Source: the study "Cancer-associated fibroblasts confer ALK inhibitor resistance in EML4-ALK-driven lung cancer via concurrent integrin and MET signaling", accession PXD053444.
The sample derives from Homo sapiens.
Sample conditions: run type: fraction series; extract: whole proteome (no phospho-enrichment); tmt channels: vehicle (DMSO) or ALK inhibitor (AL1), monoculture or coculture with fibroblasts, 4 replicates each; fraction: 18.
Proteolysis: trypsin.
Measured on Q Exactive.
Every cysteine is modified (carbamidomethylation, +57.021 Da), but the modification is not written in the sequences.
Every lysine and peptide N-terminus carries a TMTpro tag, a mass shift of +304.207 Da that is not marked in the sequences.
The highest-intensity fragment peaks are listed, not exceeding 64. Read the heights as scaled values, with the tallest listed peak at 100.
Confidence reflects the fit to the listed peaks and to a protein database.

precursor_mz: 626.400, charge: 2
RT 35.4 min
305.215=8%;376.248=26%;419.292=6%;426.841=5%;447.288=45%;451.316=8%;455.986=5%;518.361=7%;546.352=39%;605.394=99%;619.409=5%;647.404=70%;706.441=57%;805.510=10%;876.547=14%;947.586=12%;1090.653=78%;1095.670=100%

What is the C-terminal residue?
Lysine, written K.

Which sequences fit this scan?
AAVTPGK
Posterior probability: 99%
Other contenders: none

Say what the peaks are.
y1 451.316, y3 605.394, y4 706.441, y5 805.510, y6 876.547, b1 376.248, b2 447.288, b3 546.352, b4 647.404, a2 419.292, a3 518.361, a4 619.409, whole tag 305.215

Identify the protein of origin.
Nucleolin (NCL, P19338), residues 81 to 87.

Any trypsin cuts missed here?
None were missed.

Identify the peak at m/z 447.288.
m/z: 447.288 | Ion: b2 | Description: the first 2 residues (AA), charge 1+